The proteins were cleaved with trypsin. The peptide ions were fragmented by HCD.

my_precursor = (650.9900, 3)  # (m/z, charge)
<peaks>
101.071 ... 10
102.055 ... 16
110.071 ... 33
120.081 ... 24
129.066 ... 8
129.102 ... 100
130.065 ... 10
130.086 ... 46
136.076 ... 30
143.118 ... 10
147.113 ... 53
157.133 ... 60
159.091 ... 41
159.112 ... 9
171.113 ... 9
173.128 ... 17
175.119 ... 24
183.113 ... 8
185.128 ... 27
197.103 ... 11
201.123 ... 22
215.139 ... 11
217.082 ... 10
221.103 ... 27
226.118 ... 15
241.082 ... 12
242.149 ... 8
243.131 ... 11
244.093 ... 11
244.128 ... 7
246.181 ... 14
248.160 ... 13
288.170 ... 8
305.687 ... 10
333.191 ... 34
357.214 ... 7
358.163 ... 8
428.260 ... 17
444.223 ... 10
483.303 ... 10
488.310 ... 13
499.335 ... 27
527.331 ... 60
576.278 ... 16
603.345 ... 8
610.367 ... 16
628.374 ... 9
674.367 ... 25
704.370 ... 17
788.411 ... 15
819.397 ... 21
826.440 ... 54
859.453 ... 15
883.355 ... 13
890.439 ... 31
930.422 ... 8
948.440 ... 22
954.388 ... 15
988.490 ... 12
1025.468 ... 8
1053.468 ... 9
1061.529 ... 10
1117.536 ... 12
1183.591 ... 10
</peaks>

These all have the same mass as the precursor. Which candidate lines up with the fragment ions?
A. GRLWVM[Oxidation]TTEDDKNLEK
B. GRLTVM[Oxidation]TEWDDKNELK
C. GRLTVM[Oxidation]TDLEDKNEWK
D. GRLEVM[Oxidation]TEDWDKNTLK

GRLTVM[Oxidation]TDLEDKNEWK, listed as C. The matched b and y ions number 1 for A, 4 for B, 11 for C and 1 for D.

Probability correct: 99%
Explained peaks:
ion	m/z
immonium E	102.06
y1-H2O	129.10
y1-NH3	130.09
y1	147.11
immonium W	159.09
b2-NH3	197.10
y2	333.19
internal DLE	358.16
b4	428.26
y3-H2O	444.22
a5	499.34
b5	527.33
y4	576.28
b6-CH4SO	610.37
b6	674.37
y5	704.37
y6	819.40
b8-CH4SO	826.44
b8	890.44
y7-H2O	930.42
y7	948.44
y8	1061.53
b11-CH4SO	1183.59